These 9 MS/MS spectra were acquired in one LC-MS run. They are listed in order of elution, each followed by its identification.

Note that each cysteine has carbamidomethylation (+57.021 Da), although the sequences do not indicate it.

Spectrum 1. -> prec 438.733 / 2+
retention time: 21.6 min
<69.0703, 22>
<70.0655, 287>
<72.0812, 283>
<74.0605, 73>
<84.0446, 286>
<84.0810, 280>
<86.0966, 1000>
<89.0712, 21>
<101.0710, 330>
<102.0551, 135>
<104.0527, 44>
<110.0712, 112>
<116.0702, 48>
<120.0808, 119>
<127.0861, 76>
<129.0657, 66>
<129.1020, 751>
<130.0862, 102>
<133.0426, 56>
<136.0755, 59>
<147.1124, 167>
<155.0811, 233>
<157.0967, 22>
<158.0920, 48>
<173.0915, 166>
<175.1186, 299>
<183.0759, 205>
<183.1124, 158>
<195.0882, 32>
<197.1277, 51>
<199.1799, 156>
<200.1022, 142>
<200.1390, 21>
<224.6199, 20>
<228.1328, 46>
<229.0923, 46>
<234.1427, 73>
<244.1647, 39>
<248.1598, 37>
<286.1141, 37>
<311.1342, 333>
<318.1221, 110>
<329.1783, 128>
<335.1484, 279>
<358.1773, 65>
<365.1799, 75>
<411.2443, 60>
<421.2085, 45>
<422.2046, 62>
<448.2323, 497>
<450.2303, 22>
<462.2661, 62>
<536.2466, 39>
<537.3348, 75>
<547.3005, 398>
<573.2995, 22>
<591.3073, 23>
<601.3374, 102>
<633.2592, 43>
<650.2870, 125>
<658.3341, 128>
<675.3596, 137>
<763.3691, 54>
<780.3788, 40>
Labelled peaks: 147.1124 y1 +K, 234.1427 y2 +S, 365.1799 y3 +M, 422.2046 y4 +G, 536.2466 y5 +N, 650.2870 y6 +N, 763.3691 y7 +L, 129.1020 y1-H2O, 130.0862 y1-NH3, 633.2592 y6-NH3, 199.1799 a2, 286.1141 internal NNG, 84.0810 imm K-NH3, 86.0966 imm L/I, 104.0527 imm M
Best candidate: ILNNGMSK
Match probability: 0.99
Intensity explained: 33%
Protein match: Amine oxidase (MEDL_41478, A0A8S3TAR4)
Protein's organism: Mytilus edulis

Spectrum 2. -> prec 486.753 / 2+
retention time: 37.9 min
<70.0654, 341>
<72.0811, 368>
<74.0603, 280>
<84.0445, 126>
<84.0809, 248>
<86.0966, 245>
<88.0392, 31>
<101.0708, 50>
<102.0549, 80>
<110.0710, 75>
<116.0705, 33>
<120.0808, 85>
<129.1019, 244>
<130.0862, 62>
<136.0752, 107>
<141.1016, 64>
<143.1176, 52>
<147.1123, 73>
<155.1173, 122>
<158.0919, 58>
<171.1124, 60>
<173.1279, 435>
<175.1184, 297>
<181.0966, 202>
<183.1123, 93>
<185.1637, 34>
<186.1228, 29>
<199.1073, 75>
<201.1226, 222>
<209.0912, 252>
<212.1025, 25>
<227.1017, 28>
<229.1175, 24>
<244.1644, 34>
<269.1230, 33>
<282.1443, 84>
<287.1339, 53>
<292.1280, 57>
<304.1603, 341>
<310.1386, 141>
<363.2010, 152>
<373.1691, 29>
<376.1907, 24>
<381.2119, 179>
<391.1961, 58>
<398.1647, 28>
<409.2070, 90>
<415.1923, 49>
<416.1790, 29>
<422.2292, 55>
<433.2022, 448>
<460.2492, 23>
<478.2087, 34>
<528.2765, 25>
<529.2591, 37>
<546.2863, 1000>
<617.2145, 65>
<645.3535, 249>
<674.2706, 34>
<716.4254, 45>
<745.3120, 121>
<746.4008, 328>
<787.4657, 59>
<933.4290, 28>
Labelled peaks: 175.1184 y1 +R, 304.1603 y2 +E, 433.2022 y3 +E, 546.2863 y4 +I, 645.3535 y5 +V, 746.4008 y6 +T, 422.2292 y7(2+) +P, 227.1017 b2 +EP, 158.0919 y1-NH3, 287.1339 y2-NH3, 415.1923 y3-H2O, 416.1790 y3-NH3, 528.2765 y4-H2O, 529.2591 y4-NH3, 209.0912 b2-H2O, 310.1386 b3-H2O, 409.2070 b4-H2O, 102.0549 a1, 199.1073 a2, 173.1279 internal TV-CO, 183.1123 internal TV-H2O, 201.1226 internal TV, 70.0654 imm P, 72.0811 imm V, 74.0603 imm T, 84.0445 imm E-H2O, 86.0966 imm L/I
Best candidate: EPTVIEER
Match probability: 0.99
Intensity explained: 68%

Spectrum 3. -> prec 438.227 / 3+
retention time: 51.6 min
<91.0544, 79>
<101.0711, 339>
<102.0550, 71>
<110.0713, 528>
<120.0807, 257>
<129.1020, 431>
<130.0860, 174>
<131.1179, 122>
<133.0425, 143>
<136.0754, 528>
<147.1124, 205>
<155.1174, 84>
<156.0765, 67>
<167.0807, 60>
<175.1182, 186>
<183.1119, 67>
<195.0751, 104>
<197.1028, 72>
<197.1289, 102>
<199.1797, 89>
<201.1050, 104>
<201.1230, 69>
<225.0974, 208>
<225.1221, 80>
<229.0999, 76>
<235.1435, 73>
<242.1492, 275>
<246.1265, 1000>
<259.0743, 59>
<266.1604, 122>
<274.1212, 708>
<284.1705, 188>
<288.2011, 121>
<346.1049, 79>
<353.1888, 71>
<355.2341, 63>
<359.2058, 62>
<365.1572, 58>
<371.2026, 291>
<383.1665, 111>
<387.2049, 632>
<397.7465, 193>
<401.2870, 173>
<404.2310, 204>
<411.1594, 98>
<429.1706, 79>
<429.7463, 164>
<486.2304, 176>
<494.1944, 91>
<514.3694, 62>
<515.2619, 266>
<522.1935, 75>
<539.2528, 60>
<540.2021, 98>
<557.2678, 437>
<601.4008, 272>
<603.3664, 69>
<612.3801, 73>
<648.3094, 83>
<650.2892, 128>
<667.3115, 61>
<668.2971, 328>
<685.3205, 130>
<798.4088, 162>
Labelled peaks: 147.1124 y1 +K, 284.1705 y2 +H, 371.2026 y3 +S, 486.2304 y4 +D, 557.2678 y5 +A, 685.3205 y6 +Q, 798.4088 y7 +I, 274.1212 b2 +CL, 387.2049 b3 +L, 515.2619 b4 +Q, 129.1020 y1-H2O, 130.0860 y1-NH3, 266.1604 y2-H2O, 353.1888 y3-H2O, 539.2528 y5-H2O, 667.3115 y6-H2O, 668.2971 y6-NH3, 133.0425 a1, 246.1265 a2, 359.2058 a3, 197.1028 internal SH-CO, 225.0974 internal SH, 242.1492 internal LQ, 355.2341 internal LLQ, 411.1594 internal ADSH, 101.0711 imm Q, 110.0713 imm H
Best candidate: CLLQIQADSHK
Match probability: 0.99
Intensity explained: 62%
Protein match: SLC25A20_29 (MEDL_25541, A0A8S3RPJ2)
Protein's organism: Mytilus edulis

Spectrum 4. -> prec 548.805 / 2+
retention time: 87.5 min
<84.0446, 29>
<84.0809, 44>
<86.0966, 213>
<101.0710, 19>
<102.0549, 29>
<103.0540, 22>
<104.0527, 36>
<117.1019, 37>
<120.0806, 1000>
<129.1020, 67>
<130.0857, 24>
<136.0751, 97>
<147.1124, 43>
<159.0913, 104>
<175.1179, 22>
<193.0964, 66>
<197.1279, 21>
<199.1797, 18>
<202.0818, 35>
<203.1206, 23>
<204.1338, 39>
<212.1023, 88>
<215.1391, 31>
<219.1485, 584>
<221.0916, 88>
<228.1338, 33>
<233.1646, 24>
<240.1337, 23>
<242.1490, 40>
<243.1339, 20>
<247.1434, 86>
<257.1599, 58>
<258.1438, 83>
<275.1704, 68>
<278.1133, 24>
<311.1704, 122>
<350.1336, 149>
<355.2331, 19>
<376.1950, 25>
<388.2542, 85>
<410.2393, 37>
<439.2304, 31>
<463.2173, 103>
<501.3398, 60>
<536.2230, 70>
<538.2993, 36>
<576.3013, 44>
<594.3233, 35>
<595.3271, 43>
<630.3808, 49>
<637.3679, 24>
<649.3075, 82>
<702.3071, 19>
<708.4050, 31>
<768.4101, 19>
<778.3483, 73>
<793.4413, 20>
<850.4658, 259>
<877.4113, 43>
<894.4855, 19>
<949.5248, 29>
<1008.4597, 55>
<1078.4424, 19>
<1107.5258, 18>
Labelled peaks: 147.1124 y1 +K, 275.1704 y2 +Q, 388.2542 y3 +L, 501.3398 y4 +L, 630.3808 y5 +E, 793.4413 y6 +Y, 850.4658 y7 +G, 949.5248 y8 +V, 247.1434 b2 +FV, 129.1020 y1-H2O, 130.0857 y1-NH3, 257.1599 y2-H2O, 258.1438 y2-NH3, 219.1485 a2, 193.0964 internal GY-CO, 215.1391 internal EL-CO, 221.0916 internal GY, 242.1490 internal LQ, 243.1339 internal EL, 350.1336 internal GYE, 355.2331 internal LLQ, 463.2173 internal GYEL, 84.0446 imm E-H2O, 84.0809 imm K-NH3, 86.0966 imm L/I, 101.0710 imm Q, 102.0549 imm E, 120.0806 imm F, 136.0751 imm Y
Best candidate: FVGYELLQK
Match probability: 0.99
Intensity explained: 71%
Protein match: Phosphodiesterase (MEDL_35762, A0A8S3SNM4)
Protein's organism: Mytilus edulis
Likely interfering peptide: VQPNVVMVELCNSR, charge 3, m/z 548.95; its peaks: 175.1179 y1, 228.1338 b2, 376.1950 y3, 439.2304 b4, 536.2230 y4, 538.2993 b5, 637.3679 b6, 649.3075 y5, 768.4101 b7, 778.3483 y6, 877.4113 y7, 1008.4597 y8, 1107.5258 y9

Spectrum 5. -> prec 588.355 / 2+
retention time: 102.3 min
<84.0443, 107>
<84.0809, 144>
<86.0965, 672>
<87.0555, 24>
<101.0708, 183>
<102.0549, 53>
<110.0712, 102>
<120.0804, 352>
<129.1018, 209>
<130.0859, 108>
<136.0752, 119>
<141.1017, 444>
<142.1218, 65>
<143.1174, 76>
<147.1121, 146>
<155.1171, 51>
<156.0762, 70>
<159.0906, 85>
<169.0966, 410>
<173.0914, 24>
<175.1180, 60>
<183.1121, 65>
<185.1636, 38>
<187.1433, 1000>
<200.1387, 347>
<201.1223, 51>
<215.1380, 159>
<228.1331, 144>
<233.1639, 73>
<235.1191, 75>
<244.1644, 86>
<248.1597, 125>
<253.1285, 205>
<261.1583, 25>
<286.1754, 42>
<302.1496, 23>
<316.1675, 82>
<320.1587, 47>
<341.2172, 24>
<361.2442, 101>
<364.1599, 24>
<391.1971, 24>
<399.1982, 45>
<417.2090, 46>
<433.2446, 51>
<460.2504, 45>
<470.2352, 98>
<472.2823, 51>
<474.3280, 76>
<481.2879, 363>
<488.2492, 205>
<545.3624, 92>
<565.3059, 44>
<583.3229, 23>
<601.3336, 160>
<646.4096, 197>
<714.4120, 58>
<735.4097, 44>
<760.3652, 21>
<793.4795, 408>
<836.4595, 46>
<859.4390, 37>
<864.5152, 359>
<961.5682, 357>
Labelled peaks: 147.1121 y1 +K, 248.1597 y2 +T, 361.2442 y3 +L, 474.3280 y4 +I, 545.3624 y5 +A, 646.4096 y6 +T, 793.4795 y7 +F, 864.5152 y8 +A, 961.5682 y9 +P, 481.2879 y9(2+), 215.1380 b2 +TI, 129.1018 y1-H2O, 130.0859 y1-NH3, 472.2823 y9-H2O(2+), 187.1433 a2, 141.1017 internal PA-CO, 169.0966 internal PA, 173.0914 internal TA, 286.1754 internal TAI, 302.1496 internal AFT-H2O, 320.1587 internal AFT, 391.1971 internal AFTA, 417.2090 internal PAFT, 433.2446 internal FTAI, 488.2492 internal PAFTA, 601.3336 internal PAFTAI, 84.0809 imm K-NH3, 86.0965 imm L/I, 120.0804 imm F
Best candidate: TIPAFTAILTK
Match probability: 0.99
Intensity explained: 70%
Protein match: C1q domain-containing protein (MEDL_25640, A0A8S3RZF7)
Protein's organism: Mytilus edulis

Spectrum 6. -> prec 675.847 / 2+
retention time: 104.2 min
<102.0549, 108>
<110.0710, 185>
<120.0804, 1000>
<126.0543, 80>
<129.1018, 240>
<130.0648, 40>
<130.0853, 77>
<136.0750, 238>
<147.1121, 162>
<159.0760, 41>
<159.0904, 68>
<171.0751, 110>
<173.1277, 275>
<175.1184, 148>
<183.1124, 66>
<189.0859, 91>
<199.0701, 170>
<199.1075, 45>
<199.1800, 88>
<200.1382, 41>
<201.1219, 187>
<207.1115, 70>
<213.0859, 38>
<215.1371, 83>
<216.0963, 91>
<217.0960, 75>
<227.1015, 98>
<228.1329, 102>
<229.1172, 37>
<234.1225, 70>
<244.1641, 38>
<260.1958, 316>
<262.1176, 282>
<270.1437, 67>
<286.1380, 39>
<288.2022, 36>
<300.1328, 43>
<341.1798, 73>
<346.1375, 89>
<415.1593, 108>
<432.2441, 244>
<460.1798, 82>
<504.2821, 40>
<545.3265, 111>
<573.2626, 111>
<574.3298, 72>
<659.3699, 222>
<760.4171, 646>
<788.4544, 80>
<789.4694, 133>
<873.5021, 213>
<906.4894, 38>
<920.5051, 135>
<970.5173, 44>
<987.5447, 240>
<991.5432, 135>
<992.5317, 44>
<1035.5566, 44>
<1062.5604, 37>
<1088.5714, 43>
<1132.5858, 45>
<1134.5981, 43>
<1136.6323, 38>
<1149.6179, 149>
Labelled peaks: 147.1121 y1 +K, 260.1958 y2 +L, 432.2441 y4 +GD, 545.3265 y5 +L, 659.3699 y6 +N, 760.4171 y7 +T, 873.5021 y8 +L, 987.5447 y9 +N, 129.1018 y1-H2O, 130.0853 y1-NH3, 970.5173 y9-NH3, 199.0701 b2-H2O, 346.1375 b3-H2O, 460.1798 b4-H2O, 573.2626 b5-H2O, 102.0549 a1, 189.0859 a2, 200.1382 internal NL-CO, 201.1219 internal DL-CO, 215.1371 internal LT, 216.0963 internal TN, 228.1329 internal NL, 229.1172 internal DL, 234.1225 internal FN-CO, 262.1176 internal FN, 286.1380 internal LGD, 120.0804 imm F
Best candidate: ESFNLTNLGDLK
Match probability: 0.99
Intensity explained: 62%
Protein match: phosphoenolpyruvate carboxykinase (GTP) (MEDL_62370, A0A8S3UYT5)
Protein's organism: Mytilus edulis

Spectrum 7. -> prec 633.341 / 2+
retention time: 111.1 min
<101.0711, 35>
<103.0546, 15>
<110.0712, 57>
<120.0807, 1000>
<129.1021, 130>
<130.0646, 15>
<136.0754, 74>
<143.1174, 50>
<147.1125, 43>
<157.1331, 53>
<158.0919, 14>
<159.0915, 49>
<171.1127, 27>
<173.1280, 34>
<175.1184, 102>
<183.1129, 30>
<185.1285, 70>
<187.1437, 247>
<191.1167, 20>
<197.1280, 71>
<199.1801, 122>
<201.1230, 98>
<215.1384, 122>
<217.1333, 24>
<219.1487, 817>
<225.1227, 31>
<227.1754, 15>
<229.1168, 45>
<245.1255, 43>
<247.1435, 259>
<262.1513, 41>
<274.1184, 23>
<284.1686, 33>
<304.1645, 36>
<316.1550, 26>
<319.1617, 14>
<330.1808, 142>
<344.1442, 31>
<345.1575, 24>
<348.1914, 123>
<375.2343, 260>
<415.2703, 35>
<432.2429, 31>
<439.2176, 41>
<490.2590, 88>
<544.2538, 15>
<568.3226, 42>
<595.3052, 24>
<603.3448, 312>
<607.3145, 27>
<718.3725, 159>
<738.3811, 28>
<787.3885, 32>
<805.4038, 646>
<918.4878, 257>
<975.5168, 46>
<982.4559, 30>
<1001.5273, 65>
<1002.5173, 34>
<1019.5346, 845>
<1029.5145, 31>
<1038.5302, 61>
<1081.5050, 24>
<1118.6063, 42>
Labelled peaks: 175.1184 y1 +R, 262.1513 y2 +S, 375.2343 y3 +L, 490.2590 y4 +D, 603.3448 y5 +L, 718.3725 y6 +D, 805.4038 y7 +S, 918.4878 y8 +L, 1019.5346 y9 +T, 1118.6063 y10 +V, 247.1435 b2 +FV, 348.1914 b3 +T, 158.0919 y1-NH3, 245.1255 y2-NH3, 787.3885 y7-H2O, 1001.5273 y9-H2O, 1002.5173 y9-NH3, 330.1808 b3-H2O, 219.1487 a2, 173.1280 internal VT-CO, 183.1129 internal VT-H2O, 187.1437 internal TL-CO, 197.1280 internal TL-H2O, 201.1230 internal VT, 215.1384 internal TL, 229.1168 internal DL, 344.1442 internal DLD, 120.0807 imm F
Best candidate: FVTLSDLDLSR
Match probability: 0.99
Intensity explained: 81%
Protein match: SAM domain-containing protein (MEDL_4681, A0A8S3PYR3)
Protein's organism: Mytilus edulis

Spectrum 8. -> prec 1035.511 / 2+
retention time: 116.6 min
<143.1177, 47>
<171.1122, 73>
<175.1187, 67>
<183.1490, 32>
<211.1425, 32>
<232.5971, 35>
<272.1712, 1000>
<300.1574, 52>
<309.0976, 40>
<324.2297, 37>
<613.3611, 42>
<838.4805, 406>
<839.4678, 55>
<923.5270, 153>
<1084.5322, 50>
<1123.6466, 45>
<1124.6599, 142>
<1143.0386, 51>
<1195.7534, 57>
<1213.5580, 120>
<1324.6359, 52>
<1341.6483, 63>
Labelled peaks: 175.1187 y1 +R, 272.1712 y2 +P, 613.3611 y5 +IID, 838.4805 y7 +PQ, 1084.5322 y9 +MD, 1341.6483 y11 +QE, 171.1122 b2 +GL, 300.1574 b3 +E, 1324.6359 y11-NH3, 143.1177 a2
Best candidate: GLELGQMQEMDPQIIDPR
Match probability: 0.90
Intensity explained: 70%

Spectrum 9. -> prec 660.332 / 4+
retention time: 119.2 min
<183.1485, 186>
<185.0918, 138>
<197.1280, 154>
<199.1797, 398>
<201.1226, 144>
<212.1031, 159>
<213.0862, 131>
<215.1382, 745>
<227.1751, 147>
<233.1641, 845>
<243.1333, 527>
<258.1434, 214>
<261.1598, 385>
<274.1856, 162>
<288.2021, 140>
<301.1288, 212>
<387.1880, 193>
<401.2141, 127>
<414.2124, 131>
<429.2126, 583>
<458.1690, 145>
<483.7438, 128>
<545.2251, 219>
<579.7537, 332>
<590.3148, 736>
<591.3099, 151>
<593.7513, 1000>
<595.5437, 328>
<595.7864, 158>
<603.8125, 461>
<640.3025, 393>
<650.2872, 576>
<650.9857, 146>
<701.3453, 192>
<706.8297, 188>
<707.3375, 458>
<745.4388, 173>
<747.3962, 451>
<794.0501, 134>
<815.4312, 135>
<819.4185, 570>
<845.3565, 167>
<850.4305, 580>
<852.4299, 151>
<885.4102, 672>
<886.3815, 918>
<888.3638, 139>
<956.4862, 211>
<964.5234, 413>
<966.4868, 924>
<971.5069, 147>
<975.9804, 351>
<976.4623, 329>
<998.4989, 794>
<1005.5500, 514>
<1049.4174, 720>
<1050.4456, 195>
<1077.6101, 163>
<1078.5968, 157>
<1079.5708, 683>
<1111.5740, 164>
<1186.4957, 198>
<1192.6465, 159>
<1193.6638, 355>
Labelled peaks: 590.3148 y5, 819.4185 y7 +TQ, 966.4868 y8 +F, 483.7438 y8(2+), 1079.5708 y9 +I, 1192.6465 y10 +L, 261.1598 b2 +FI, 258.1434 y2-H2O, 387.1880 y3-H2O, 701.3453 y6-NH3, 401.2141 y7-H2O(2+), 233.1641 a2, 414.2124 internal YHL, 429.2126 internal PPSF, 458.1690 internal PNMD
Best candidate: FIPPSFPNMDYHLIFTQGKEEK
Match probability: 0.90
Intensity explained: 27%
Protein match: HM13 (MEDL_18272, A0A8S3RFK2)
Protein's organism: Mytilus edulis

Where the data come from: The sample was taken from Mytilus edulis. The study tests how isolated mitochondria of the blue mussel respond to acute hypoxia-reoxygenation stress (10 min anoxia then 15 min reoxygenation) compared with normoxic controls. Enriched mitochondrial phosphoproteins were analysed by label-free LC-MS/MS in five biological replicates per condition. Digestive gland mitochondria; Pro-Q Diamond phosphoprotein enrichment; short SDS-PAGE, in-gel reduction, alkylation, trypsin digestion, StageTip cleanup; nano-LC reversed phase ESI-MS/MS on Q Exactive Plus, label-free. Proteolysis was carried out with trypsin.